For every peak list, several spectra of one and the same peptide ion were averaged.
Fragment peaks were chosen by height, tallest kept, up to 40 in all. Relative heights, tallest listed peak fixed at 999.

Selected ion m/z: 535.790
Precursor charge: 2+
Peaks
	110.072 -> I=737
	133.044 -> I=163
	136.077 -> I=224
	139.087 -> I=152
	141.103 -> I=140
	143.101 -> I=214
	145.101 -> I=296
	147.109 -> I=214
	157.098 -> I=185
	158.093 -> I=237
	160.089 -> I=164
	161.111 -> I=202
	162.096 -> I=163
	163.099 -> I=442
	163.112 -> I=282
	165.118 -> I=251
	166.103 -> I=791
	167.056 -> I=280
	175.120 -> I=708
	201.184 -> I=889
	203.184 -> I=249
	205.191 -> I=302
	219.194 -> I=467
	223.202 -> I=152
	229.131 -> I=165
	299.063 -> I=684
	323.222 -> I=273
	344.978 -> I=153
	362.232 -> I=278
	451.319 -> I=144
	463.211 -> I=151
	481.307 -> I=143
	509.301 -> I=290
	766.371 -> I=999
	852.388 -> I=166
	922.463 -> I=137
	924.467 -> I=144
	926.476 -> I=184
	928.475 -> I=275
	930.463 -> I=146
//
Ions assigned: 175.120: y1; 463.211: y4; 362.232: b1; 509.301: b2; 158.093: y1-NH3; 229.131: y2-NH3; 481.307: a2; 133.044: Imm-C(cam)
Peptide: [+304.2054]-GFVGC[+57.0215]AR (very high)
PTMs: an iTRAQ 8-plex tag on the N-terminus and carbamidomethylation on C5
Formula: C39[13C]7H75N14[15N]O12S
Matched intensity: 17%
Bonds covered: 4 of 6
From protein: Putative oxidoreductase YceM (yceM, P75931)
Position in protein: 265-271
Protein's organism: Escherichia coli

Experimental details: Sample: Escherichia coli. The experiment used HCD for fragmentation.